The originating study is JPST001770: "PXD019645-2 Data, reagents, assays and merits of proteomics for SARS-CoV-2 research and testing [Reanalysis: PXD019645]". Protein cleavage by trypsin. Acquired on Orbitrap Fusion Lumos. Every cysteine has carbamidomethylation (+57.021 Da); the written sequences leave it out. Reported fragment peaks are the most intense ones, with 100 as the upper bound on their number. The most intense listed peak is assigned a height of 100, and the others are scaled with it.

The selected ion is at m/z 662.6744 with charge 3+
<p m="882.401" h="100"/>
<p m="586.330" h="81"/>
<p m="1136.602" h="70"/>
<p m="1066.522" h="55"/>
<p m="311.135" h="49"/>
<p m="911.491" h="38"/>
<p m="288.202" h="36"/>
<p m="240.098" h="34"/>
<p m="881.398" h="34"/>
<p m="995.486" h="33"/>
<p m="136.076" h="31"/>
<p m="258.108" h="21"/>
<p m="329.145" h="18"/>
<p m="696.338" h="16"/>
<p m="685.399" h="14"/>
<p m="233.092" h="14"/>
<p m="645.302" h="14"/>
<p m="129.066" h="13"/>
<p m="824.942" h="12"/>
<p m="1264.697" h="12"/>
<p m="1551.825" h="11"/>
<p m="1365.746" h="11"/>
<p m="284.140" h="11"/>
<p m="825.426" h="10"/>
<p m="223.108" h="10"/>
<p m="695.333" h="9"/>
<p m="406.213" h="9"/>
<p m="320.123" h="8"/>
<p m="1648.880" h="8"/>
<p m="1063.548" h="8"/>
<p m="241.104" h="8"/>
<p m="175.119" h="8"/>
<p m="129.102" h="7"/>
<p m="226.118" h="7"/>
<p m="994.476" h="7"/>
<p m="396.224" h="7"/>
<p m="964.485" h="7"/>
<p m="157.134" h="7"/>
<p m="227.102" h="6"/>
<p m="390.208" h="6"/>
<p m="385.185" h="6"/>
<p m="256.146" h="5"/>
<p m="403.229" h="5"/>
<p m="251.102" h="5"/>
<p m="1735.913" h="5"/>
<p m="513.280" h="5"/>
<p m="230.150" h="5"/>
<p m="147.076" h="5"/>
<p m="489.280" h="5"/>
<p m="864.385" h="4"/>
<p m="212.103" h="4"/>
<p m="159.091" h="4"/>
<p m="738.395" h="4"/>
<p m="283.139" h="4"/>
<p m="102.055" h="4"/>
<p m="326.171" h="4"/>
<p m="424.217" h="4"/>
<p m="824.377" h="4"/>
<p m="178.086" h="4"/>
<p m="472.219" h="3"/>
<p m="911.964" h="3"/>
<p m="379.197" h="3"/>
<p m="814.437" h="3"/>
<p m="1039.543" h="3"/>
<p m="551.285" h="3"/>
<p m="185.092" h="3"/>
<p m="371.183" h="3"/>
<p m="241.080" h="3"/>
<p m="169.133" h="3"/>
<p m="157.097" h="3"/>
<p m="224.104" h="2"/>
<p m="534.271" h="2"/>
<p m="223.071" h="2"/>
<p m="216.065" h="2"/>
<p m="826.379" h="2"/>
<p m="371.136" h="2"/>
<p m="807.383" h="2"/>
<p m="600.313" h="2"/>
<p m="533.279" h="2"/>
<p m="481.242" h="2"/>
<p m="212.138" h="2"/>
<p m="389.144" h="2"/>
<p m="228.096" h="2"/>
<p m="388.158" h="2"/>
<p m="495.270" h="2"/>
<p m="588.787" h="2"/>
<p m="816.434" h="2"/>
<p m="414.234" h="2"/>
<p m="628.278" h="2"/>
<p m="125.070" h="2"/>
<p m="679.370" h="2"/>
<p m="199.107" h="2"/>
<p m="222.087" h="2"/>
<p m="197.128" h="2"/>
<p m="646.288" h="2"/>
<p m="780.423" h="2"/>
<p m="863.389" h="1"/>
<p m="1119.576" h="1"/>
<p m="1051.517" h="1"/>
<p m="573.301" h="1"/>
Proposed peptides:
1) YSSPWTKPQPEVPVTNR - firm
Modified residues: none | Calculated mass: 1985.0007 Da | Neutral mass: 1985.001 Da
Ions assigned: 102.06 -> immonium E, 136.08 -> immonium Y, 159.09 -> immonium W, 175.12 -> y1, 223.11 -> a2, 233.09 -> b2-H2O, 251.10 -> b2, 320.12 -> b3-H2O, 326.17 -> PEV internal, 385.19 -> PWT internal, 390.21 -> y3, 472.22 -> SPWT internal, 489.28 -> y4, 513.28 -> PWTK internal, 551.29 -> PQPEV internal, 586.33 -> y5, 685.40 -> y6, 738.40 -> PWTKPQ internal, 814.44 -> y7, 816.43 -> y14-NH3++, 824.94 -> y14++, 911.49 -> y8, 1039.54 -> y9, 1119.58 -> y10-NH3, 1136.60 -> y10, 1264.70 -> y11, 1365.75 -> y12, 1551.83 -> y13, 1648.88 -> y14, 1735.91 -> y15